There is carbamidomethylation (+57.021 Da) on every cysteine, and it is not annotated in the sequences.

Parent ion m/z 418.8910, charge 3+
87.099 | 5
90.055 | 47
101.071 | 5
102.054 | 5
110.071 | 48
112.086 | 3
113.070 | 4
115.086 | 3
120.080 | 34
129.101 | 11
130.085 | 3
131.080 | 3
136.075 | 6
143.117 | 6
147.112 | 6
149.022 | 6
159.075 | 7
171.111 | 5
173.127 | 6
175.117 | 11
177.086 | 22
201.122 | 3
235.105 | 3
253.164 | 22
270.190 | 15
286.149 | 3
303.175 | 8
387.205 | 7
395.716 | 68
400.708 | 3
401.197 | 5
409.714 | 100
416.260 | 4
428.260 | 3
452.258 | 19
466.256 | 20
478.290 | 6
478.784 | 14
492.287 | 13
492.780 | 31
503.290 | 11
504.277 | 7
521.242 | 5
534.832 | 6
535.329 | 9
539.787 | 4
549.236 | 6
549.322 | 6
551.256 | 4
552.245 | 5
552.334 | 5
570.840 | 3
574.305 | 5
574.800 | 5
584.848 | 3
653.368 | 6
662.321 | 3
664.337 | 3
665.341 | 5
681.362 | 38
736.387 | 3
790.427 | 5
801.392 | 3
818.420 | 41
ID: IRPGQEHIFSA, secure
PTMs: none | Elemental formula: C56H87N17O16 | Theoretical neutral mass: 1253.6517 Da | Mass error: -0.4 ppm | Share of listed intensity explained: 58% | Cleavages seen: 6 of 10 | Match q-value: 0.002 | Measured neutral mass: 1253.651 Da | Termini: one end was not made by the enzyme | Order not fixed by the main ion series: I1-R2, P3-E6
Peak assignments:
  409.714 b7++
  110.071 imm(H)
  90.055 y1
  818.420 b7
  681.362 b6
  120.080 imm(F)
  253.164 b2-NH3
  177.086 y2
  466.256 b8++
  270.190 b2
  175.117 b3-H2O++
  159.075 y2-H2O
  653.368 a6
  549.236 internal PGQEH
  101.071 imm(Q)
  102.054 imm(E)
  790.427 a7
  401.197 b7-NH3++
  539.787 b9++
  400.708 b7-H2O++
  235.105 internal FS
  664.337 b6-NH3
  801.392 b7-NH3
  112.086 imm(R-NH3)
  662.321 internal PGQEHI

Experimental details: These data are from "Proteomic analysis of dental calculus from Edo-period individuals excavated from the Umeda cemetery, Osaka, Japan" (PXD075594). Sample conditions: organism: Homo sapiens; material: dental calculus (archaeological). The digestion used trypsin. MS/MS on Q Exactive Plus, fragmentation by HCD.